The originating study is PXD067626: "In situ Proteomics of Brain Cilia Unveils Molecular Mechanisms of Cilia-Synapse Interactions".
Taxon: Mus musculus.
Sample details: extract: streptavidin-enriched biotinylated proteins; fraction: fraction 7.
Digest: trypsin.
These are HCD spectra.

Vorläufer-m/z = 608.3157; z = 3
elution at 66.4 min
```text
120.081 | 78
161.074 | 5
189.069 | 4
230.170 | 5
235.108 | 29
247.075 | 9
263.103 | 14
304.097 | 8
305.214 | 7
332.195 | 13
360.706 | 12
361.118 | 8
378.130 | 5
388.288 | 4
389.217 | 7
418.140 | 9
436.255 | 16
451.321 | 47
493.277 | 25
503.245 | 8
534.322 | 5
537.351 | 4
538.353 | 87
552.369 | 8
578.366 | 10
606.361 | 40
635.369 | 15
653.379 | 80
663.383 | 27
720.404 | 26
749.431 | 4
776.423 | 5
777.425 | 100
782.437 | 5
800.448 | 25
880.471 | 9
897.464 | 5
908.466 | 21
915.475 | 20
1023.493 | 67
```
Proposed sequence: [+304.2071]-MGLGGGMDFDSK[+304.2071]
Probability: 99%
Modifications: a TMTpro tag on the N-terminus and a TMTpro tag on K12 | Precursor mass error: +0.1 ppm | Protein match: NAD-dependent protein deacetylase sirtuin-2 (Sirt2, Q8VDQ8) | Organism: Mus musculus | Measured neutral mass: 1821.925 Da | Termini: one end was not made by the enzyme | Order taken from the database: none
What each peak is: {"120.081": "immonium F", "161.074": "internal GM-CO", "189.069": "internal GM", "235.108": "internal DF-CO", "247.075": "internal MD", "263.103": "internal DF", "304.097": "internal GMD", "305.214": "intact tag", "361.118": "internal GGMD", "378.130": "internal DFD", "436.255": "b1", "451.321": "y1", "493.277": "b2", "538.353": "y2", "578.366": "a3", "606.361": "b3", "635.369": "y3-H2O", "653.379": "y3", "663.383": "b4", "720.404": "b5", "749.431": "a6", "777.425": "b6", "782.437": "y4-H2O", "800.448": "y4", "880.471": "a7", "897.464": "y5-H2O", "908.466": "b7", "915.475": "y5", "1023.493": "b8"}